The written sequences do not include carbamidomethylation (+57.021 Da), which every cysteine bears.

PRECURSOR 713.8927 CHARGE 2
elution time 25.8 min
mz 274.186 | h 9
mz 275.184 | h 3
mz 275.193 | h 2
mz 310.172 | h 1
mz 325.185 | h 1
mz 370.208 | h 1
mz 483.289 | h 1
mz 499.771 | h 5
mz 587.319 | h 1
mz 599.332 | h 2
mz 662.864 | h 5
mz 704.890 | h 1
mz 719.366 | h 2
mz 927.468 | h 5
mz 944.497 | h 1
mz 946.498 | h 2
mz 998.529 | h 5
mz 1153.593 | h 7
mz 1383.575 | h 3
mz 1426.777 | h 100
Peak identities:
274.186	y2
370.208	b4
483.289	b5
704.890	precursor-H2O²⁺
927.468	y9-NH3
944.497	y9
1153.593	b12
1426.777	precursor
Hits:
1) GVVNLPSGTGRDVR (about even, 60%)
Measured neutral mass: 1425.771 Da

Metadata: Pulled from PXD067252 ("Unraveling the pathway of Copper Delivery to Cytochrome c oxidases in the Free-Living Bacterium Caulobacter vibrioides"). The sample was prepared from Caulobacter vibrioides NA1000. Proteins were cut into peptides with trypsin. Spectrometer: timsTOF Pro.